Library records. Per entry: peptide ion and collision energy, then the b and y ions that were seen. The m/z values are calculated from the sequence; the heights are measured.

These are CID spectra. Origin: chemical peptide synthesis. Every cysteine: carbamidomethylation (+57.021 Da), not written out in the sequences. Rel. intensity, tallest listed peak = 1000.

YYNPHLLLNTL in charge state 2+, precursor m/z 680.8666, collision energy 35
615.319	1000 = b10 2+
1014.541	757 = b8
920.556	702 = y8
1034.599	642 = y9
901.457	593 = b7
1128.584	466 = b9
788.373	324 = b6
327.134	310 = b2
564.795	289 = b9 2+
441.177	275 = b3
573.361	201 = y5
233.150	186 = y2
823.504	143 = y7
347.193	133 = y3
460.277	121 = y4
599.335	50 = y10 2+
1229.631	44 = b10
517.803	35 = y9 2+
538.230	26 = b4
1197.663	22 = y10
451.232	15 = b7 2+
686.445	15 = y6
338.148	5 = b5 2+
675.289	5 = b5

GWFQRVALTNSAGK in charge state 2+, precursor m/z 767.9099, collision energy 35
958.526	1000 = b8
845.442	984 = b7
1331.686	598 = b12
577.294	523 = y6
690.378	469 = y7
646.359	425 = y12 2+
675.336	421 = b5
1059.573	415 = b9
739.399	410 = y13 2+
1173.616	325 = b10
1388.707	284 = b13
860.484	241 = y9
1260.648	229 = b11
476.246	221 = y5
362.203	212 = y4
1016.585	178 = y10
1291.712	172 = y12
275.171	121 = y3
774.405	119 = b6
572.825	113 = y11 2+
761.415	105 = y8
694.857	104 = b13 2+
244.108	95 = b2
630.828	94 = b11 2+
1144.643	83 = y11
587.312	55 = b10 2+
479.767	48 = b8 2+
519.235	39 = b4
391.176	38 = b3
530.290	29 = b9 2+
666.346	28 = b12 2+
423.224	28 = b7 2+
381.211	16 = y8 2+

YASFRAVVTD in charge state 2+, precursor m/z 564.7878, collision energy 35
894.468	1000 = y8
894.483	1000 = b8
795.415	592 = b7
235.092	383 = y2
235.108	383 = b2
498.269	333 = b9 2+
334.161	184 = y3
447.738	88 = y8 2+
447.745	88 = b8 2+
433.229	77 = y4
660.367	46 = y6
696.346	44 = b6
625.309	43 = b5
807.436	40 = y7
995.531	34 = b9
483.256	30 = y9 2+
322.140	29 = b3
504.266	25 = y5
469.208	14 = b4
965.505	10 = y9
398.211	9 = b7 2+
404.222	6 = y7 2+
313.158	2 = b5 2+

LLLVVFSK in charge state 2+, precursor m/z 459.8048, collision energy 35
692.434	1000 = y6
227.175	358 = b2
579.350	187 = y5
480.282	107 = y4
340.259	93 = b3
439.328	66 = b4
381.213	38 = y3
346.721	29 = y6 2+
538.396	27 = b5
805.518	23 = y7
685.465	16 = b6
234.145	11 = y2
403.263	9 = y7 2+
772.497	7 = b7
147.113	3 = y1
290.179	1 = y5 2+

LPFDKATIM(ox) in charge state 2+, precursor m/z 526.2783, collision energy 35
469.736	1000 = y8 2+
841.412	206 = y7
886.503	122 = b8
694.344	78 = y6
773.419	59 = b7
166.053	58 = y1
421.210	53 = y7 2+
211.144	44 = b2
279.137	41 = y2
938.465	40 = y8
579.317	28 = y5
451.222	22 = y4
473.239	21 = b4
443.755	20 = b8 2+
672.372	15 = b6
358.213	14 = b3
601.334	13 = b5
380.185	9 = y3
387.213	3 = b7 2+
301.171	3 = b5 2+

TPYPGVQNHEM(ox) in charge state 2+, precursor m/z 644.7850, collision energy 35
545.735	1000 = y9 2+
546.198	1000 = y4
927.399	793 = y8
464.203	343 = y8 2+
362.171	258 = b3
562.262	191 = b10 2+
830.346	108 = y7
594.261	94 = y10 2+
1090.462	81 = y9
674.256	79 = y5
615.314	74 = b6
432.155	62 = y3
1123.517	56 = b10
994.474	54 = b9
497.741	34 = b9 2+
199.108	28 = b2
773.325	23 = y6
295.096	21 = y2
743.372	16 = b7
516.245	16 = b5
857.415	13 = b8
459.224	12 = b4
415.677	11 = y7 2+
387.166	4 = y6 2+
1187.515	1 = y10

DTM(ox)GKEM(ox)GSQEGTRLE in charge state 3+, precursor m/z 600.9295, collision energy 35
575.315	1000 = y5
719.336	729 = y13 2+
704.357	714 = y6
827.364	648 = b15 2+
792.853	589 = y14 2+
770.822	566 = b14 2+
549.216	414 = b10 2+
549.234	414 = b5
613.737	258 = b11 2+
417.246	231 = y3
832.416	226 = y7
518.293	224 = y4
485.186	194 = b9 2+
969.365	133 = b9
642.248	133 = b12 2+
825.312	128 = b7
488.738	103 = y9 2+
261.145	91 = y2
692.771	88 = b13 2+
364.117	68 = b3
678.276	59 = b6
882.333	59 = b8
441.670	57 = b8 2+
217.082	52 = b2
690.825	48 = y12 2+
413.159	43 = b7 2+
626.777	38 = y11 2+
421.139	36 = b4
976.469	36 = y9
1097.424	25 = b10
460.228	25 = y8 2+
352.682	23 = y6 2+
209.126	22 = y3 2+
919.448	20 = y8
843.377	8 = y15 2+
288.161	5 = y5 2+
339.642	5 = b6 2+
1283.488	4 = b12
275.121	3 = b5 2+
1123.505	1 = y10

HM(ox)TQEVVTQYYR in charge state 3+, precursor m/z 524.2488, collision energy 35
730.352	1000 = y5
421.197	812 = b7 2+
471.721	798 = b8 2+
371.663	726 = b6 2+
742.319	652 = b6
365.680	614 = y5 2+
501.246	595 = y3
617.282	551 = b10 2+
643.250	471 = b5
629.304	466 = y4
829.420	414 = y6
841.387	412 = b7
415.214	333 = y6 2+
338.182	304 = y2
698.814	226 = b11 2+
322.129	135 = b5 2+
535.750	112 = b9 2+
514.208	109 = b4
464.748	68 = y7 2+
175.119	52 = y1
315.156	50 = y4 2+
942.435	30 = b8
257.608	21 = b4 2+
928.489	18 = y7
386.149	15 = b3
285.102	14 = b2
717.340	8 = y11 2+
1070.494	8 = b9
1057.531	3 = y8
251.126	3 = y3 2+
1233.557	2 = b10
193.578	2 = b3 2+
529.269	1 = y8 2+
169.595	1 = y2 2+